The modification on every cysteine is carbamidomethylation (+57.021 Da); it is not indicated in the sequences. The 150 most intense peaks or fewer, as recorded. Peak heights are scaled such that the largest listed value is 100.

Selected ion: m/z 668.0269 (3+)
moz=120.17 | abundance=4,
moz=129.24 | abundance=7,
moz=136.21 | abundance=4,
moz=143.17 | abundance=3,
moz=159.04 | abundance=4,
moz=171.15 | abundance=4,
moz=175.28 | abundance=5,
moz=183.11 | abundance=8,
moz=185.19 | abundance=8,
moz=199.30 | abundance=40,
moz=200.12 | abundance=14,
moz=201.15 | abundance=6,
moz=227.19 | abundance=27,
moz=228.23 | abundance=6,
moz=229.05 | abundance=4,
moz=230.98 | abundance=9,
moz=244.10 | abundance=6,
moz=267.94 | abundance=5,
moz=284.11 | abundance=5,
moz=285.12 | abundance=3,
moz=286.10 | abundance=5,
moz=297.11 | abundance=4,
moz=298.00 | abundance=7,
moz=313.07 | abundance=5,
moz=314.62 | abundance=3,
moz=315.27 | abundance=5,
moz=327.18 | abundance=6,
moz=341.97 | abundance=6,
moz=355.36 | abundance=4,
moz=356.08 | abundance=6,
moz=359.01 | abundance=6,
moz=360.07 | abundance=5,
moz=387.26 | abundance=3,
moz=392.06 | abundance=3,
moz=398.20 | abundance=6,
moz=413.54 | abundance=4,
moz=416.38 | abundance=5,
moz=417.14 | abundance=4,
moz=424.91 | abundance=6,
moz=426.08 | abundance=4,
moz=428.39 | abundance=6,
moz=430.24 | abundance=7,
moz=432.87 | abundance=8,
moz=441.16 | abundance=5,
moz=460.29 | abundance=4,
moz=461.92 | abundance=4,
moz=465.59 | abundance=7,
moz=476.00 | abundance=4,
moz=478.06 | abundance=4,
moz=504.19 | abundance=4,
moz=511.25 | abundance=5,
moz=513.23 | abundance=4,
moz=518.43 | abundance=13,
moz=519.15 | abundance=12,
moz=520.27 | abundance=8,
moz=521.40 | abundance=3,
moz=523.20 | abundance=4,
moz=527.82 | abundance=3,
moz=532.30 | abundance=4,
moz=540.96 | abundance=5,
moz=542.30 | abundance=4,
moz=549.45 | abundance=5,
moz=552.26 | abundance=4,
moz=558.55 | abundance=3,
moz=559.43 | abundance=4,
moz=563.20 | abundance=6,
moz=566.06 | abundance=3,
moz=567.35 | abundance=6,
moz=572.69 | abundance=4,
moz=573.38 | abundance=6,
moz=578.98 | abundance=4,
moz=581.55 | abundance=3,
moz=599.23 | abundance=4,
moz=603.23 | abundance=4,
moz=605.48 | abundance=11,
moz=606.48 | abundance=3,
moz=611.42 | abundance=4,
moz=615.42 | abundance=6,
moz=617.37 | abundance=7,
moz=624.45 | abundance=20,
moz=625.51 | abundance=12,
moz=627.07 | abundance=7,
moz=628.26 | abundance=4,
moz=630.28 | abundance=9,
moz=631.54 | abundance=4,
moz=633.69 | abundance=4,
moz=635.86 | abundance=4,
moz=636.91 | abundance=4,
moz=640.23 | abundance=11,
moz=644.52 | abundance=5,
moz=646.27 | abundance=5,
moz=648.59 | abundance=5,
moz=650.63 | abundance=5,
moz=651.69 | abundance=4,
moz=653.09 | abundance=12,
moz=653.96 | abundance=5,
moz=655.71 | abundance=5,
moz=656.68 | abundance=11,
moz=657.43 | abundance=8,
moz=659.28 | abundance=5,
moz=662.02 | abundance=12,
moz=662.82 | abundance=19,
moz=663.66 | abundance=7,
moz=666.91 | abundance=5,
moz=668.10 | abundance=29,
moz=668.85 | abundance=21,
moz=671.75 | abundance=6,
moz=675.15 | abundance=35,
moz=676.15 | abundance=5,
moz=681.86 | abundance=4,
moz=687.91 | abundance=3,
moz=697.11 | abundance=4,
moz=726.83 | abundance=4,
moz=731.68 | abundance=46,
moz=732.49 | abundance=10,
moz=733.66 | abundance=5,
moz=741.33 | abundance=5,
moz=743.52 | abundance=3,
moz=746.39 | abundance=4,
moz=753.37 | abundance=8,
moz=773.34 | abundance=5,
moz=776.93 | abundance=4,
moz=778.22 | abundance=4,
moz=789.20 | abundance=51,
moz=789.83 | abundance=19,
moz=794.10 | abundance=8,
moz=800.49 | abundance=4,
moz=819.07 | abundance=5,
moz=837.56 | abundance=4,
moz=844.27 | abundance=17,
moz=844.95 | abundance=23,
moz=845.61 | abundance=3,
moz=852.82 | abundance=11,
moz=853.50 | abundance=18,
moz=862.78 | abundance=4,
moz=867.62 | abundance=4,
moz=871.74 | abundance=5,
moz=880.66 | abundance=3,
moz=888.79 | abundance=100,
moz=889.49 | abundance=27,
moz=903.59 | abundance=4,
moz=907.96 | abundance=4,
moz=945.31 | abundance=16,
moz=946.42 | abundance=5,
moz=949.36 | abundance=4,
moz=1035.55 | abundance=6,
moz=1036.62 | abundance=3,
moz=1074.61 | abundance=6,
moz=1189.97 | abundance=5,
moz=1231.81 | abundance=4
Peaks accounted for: 460.29 [y3 +ERR]; 230.98 [y3^2+]; 573.38 [y4 +L]; 1035.55 [y8]; 518.43 [y8^2+]; 624.45 [y10^2+ +PD]; 675.15 [y11^2+ +T]; 731.68 [y12^2+ +I]; 789.20 [y13^2+ +D]; 852.82 [y14^2+ +Q]; 888.79 [y15^2+ +A]; 945.31 [y16^2+ +L]; 227.19 [b2 +IL]; 199.30 [a2]; 844.27 [y14-18^2+ or y14-17^2+]; 662.02 [p-18^3+]; 1036.62 [y8 isotope]
First choice: ILAQDITPDYLADLERR
Confidence: 0.99
Modifications: none; Elemental formula: C88H144N24O29; Bonds covered: 10 of 16; Measured neutral mass: 2001.059 Da; Stretches of unproven order: P8-D9, Y10-D13, E15-R17

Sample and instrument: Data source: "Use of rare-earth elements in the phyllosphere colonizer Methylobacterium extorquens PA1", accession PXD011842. Sample: Methylorubrum extorquens PA1. Sample conditions: strain: PA1; material: bacterial cells; setting: in planta (Arabidopsis thaliana phyllosphere). For digestion, trypsin was used. The instrument in this experiment was Orbitrap Fusion; ions were fragmented by HCD. Fragment m/z values are accurate only to about 0.5.